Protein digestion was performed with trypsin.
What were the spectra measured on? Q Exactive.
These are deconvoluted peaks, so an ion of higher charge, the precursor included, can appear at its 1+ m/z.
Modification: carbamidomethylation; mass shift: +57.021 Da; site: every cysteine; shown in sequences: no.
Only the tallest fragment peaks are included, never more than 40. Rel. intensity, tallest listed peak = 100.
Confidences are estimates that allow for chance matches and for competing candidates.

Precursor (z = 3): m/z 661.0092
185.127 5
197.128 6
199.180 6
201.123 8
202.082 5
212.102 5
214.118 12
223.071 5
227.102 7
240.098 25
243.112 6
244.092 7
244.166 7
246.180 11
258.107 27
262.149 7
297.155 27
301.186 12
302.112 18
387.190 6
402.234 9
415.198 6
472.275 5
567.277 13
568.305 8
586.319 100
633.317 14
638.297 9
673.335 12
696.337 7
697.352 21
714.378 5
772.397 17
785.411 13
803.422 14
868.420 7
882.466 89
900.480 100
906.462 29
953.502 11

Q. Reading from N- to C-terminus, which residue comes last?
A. That is lysine (K).

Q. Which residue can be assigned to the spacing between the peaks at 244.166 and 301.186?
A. Here the gap is 57.020, a match for glycine (G) with its residue mass of 57.021.

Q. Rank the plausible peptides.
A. WTNLGTVNAAAPAQPSTGPK
Match probability: 99%

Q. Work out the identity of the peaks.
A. 244.166 -> y2; 301.186 -> y3; 402.234 -> y4; 586.319 -> y6; 714.378 -> y7; 785.411 -> y8; 882.466 -> y9; 953.502 -> y10; 673.335 -> b6; 772.397 -> b7; 568.305 -> y6-H2O; 697.352 -> y7-NH3; 201.123 -> internal-TV; 214.118 -> internal-VN; 297.155 -> internal-PAQ

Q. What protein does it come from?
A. Amyloid beta A4 precursor protein-binding family B member 1-interacting protein (APBB1IP, Q7Z5R6), residues 440 to 459.

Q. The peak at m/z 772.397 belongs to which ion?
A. m/z 772.397: b7, the first 7 residues (WTNLGTV), charge 1+.

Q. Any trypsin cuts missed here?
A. No.